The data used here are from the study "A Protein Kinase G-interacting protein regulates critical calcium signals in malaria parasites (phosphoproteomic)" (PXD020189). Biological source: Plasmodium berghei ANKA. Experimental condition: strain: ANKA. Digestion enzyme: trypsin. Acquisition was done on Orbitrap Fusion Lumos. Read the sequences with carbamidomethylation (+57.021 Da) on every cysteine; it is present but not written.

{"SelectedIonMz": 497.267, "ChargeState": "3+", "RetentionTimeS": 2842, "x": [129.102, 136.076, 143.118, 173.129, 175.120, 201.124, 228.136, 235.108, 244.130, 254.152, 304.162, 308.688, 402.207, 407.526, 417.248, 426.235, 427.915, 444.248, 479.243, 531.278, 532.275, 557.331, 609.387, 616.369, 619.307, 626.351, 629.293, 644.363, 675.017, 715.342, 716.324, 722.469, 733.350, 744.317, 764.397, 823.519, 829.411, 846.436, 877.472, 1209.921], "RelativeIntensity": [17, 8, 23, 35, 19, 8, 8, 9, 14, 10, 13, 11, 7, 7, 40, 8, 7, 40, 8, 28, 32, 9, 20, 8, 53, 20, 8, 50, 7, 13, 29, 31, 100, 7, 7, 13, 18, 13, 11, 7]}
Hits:
#1 SIKDSIINSDLER | 99%
Modified residues: none
Calculated monoisotopic mass: 1488.7784 Da
Taxon: Plasmodium berghei
Residues the ladder does not order: S1-I2, K3-D4
Annotation:
173.129  a2
175.120  y1
201.124  b2
228.136  internal IN
244.130  internal KD
304.162  y2
417.248  y3
426.235  b4-H2O
444.248  b4
531.278  b5
532.275  y4
616.369  a6
619.307  y5
626.351  b6-H2O
644.363  b6
715.342  y6-H2O
716.324  y6-NH3
733.350  y6
829.411  y7-NH3
846.436  y7